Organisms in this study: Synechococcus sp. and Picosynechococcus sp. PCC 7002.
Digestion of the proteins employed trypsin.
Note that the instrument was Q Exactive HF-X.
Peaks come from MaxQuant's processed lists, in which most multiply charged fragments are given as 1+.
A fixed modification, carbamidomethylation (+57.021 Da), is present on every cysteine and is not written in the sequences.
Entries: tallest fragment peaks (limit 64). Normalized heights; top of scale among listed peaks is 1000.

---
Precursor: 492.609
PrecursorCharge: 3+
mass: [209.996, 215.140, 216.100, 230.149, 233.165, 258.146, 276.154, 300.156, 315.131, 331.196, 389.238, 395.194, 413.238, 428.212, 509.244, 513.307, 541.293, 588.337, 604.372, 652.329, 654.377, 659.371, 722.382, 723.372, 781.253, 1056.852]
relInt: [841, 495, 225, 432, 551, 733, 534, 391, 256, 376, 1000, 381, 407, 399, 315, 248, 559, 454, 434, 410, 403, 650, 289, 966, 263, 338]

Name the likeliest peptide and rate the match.
QADLILVAGTVTM[Oxidation]K
Match confidence: 95%

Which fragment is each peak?
230.149 = y2-CH4SO; 258.146 = internal-GTV; 300.156 = internal-ADL; 315.131 = b3; 331.196 = y3-CH4SO; 395.194 = y3; 413.238 = internal-ADLI; 428.212 = b4; 541.293 = b5; 588.337 = y6-CH4SO; 652.329 = y6; 654.377 = b6; 659.371 = y7-CH4SO; 723.372 = y7

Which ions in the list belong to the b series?
b3, b4, b5 and b6.